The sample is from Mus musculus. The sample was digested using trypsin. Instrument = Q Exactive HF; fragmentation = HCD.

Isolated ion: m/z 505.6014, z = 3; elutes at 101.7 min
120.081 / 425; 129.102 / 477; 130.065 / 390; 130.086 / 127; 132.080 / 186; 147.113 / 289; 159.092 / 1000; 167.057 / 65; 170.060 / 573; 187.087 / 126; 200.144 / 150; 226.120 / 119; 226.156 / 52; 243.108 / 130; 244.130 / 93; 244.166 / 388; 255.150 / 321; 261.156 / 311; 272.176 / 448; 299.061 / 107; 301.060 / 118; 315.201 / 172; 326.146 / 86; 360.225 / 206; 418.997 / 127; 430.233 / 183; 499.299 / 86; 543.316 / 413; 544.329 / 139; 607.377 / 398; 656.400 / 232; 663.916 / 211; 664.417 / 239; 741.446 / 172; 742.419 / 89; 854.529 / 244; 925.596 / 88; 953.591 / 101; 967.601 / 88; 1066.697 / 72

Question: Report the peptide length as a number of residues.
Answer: It has 13 residues.

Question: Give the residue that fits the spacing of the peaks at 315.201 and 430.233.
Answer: Gap 115.032: aspartate (D), residue mass 115.027.

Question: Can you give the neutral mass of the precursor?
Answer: M = (m/z − 1.00728) × 3 = 1513.782 Da.

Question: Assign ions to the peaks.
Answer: y1-H2O (129.102), y1-NH3 (130.086), y1 (147.113), Imm-W (159.092), y2-H2O (226.156), b2 (243.108), y2 (244.166), y3 (315.201), b3-H2O (326.146), y4 (430.233), y5 (543.316), y6 (656.400)

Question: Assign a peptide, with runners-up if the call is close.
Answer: NQTLTDWLLDAPK
P(correct): 0.99

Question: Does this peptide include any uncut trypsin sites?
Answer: Zero.

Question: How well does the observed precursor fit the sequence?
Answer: The calculated value is m/z 505.5998, and the resulting error is +3.1 ppm.

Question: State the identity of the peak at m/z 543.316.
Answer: Assignment for m/z 543.316: y5, i.e. the last 5 residues (LDAPK), charge 1+.